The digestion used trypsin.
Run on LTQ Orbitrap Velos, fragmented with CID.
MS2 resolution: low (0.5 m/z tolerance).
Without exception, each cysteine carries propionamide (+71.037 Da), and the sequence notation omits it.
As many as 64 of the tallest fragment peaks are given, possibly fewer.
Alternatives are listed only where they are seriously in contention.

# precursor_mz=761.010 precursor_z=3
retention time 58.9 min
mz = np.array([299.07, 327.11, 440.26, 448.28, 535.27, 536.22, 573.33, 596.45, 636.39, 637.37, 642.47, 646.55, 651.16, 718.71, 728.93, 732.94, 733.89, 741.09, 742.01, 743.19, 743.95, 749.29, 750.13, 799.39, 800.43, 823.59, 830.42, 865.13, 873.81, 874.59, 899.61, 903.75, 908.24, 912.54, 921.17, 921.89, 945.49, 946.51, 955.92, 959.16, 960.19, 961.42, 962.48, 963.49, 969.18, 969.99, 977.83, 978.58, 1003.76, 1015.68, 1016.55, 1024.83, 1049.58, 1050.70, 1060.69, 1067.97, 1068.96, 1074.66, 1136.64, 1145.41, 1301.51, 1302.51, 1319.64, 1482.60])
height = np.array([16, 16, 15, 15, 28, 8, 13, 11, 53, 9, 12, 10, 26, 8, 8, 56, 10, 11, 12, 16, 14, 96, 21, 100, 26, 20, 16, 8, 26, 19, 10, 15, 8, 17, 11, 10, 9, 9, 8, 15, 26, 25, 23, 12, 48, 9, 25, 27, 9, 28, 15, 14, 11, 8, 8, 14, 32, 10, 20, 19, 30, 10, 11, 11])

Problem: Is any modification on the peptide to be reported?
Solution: Nope.

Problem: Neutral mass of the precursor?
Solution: It is 2280.008 Da, since (m/z − 1.00728) × 3 gives that value.

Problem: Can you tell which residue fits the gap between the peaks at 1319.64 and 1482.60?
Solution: The distance between the peaks is 162.96, which fits the residue mass of tyrosine (Y), 163.06.

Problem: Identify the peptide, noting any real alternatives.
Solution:
* YYISSDTWESSYYTSTLSK	very high

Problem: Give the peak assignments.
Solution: 799.39 y7 | 732.94 b12-H2O++ | 636.39 y6 | 1301.51 b11-H2O | 535.27 y5 | 800.43 y7 isotope | 873.81 b14++ | 977.83 y17++ | 962.48 y8 | 1136.64 y10 | 823.59 b13++ | 1145.41 b9 | 912.54 y16-H2O++ | 327.11 b2 | 830.42 b7 | 299.07 a2 | 448.28 y4 | 440.26 b3 | 1067.97 b18++ | 573.33 b9++ | 742.01 b12++ | 963.49 y8 isotope | 1049.58 y9 | 1482.60 b12 | 1319.64 b11 | 1302.51 b11-H2O isotope | 921.89 y16++ | 637.37 y6 isotope | 536.22 y5 isotope | 1050.70 y9 isotope

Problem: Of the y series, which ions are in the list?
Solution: y4, y5, y6, y7, y8, y9, y10, y16 and y17.